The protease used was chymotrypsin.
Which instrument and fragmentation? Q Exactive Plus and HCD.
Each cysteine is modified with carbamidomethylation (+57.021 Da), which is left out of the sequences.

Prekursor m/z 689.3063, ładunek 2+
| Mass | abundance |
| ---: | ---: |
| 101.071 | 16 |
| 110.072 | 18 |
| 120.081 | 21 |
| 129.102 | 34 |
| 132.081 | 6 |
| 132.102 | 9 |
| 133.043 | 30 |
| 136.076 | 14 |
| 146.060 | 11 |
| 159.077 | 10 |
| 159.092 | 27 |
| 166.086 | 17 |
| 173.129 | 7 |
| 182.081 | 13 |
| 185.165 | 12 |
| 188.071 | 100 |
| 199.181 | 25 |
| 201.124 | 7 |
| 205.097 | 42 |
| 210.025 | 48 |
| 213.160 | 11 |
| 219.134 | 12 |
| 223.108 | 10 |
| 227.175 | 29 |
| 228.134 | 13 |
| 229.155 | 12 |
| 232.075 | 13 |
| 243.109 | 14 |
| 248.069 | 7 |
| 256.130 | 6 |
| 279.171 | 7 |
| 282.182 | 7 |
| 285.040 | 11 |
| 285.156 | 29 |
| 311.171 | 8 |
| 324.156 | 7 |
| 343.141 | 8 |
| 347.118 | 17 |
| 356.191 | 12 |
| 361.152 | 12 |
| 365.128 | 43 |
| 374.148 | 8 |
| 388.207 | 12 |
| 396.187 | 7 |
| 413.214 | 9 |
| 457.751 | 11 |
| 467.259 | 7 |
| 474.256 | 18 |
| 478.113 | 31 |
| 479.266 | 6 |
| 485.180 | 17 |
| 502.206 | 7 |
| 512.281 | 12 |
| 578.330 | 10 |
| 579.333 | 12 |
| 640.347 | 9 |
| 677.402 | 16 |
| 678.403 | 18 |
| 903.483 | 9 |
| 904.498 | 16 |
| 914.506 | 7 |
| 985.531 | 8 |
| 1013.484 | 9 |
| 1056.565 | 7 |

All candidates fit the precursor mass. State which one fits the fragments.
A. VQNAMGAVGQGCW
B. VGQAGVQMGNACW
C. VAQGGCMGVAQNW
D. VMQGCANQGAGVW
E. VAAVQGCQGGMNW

B
Matches among the b and y ions: 5 for A, 8 for B, 3 for C, 1 for D and 1 for E.

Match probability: 99%
Matched peaks:
y2 365.128
y1 205.097
a2 129.102
imm. C(cam) 133.043
b3 285.156
imm. W 159.092
y2-H2O 347.118
imm. Q 101.071
internal-GNA 243.109
internal-AGV 228.134
b4 356.191
b6 512.281
b11 1013.484
b7 640.347
b5 413.214
internal-MGNA 374.148
b5-NH3 396.187